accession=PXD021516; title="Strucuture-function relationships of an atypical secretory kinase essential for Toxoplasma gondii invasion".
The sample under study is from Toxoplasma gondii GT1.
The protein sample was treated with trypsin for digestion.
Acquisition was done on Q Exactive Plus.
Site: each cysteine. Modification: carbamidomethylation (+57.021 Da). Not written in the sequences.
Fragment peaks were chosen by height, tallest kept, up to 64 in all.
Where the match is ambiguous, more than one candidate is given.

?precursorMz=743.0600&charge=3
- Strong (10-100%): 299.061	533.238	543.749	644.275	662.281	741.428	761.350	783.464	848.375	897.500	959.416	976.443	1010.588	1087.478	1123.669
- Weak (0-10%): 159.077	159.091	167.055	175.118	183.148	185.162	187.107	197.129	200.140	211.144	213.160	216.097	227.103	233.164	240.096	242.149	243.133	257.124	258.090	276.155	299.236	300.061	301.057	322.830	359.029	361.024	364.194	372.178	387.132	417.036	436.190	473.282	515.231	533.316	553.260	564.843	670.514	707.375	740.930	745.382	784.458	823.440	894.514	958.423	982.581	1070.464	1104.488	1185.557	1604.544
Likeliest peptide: AKLEELVGGLLQQSVEPCEK - 99%
Modifications: only the fixed ones; Chemical formula: C96H163N25O33S; Mass error: +0.7 ppm; Bonds covered: 12 of 19; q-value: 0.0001; Protein match: Heat shock protein (TGGT1_251780, S7V012); Precursor neutral mass: 2226.158 Da
Matched peaks: {"internal-SV": 187.107, "b2": 200.140, "internal-LV": 213.160, "internal-QS": 216.097, "internal-EP": 227.103, "internal-LQ": 242.149, "internal-LE": 243.133, "internal-QQ": 257.124, "internal-PC": 258.090, "y2": 276.155, "y6-H2O++": 372.178, "internal-EPC": 387.132, "y3": 436.190, "y4-H2O": 515.231, "y4": 533.238, "y9-H2O++": 543.749, "y5-H2O": 644.275, "y5": 662.281, "y6": 761.350, "b7": 783.464, "y7": 848.375, "b9": 897.500, "y8-H2O": 958.423, "y8-NH3": 959.416, "y8": 976.443, "b10": 1010.588, "y9-NH3": 1087.478, "y9": 1104.488, "b11": 1123.669}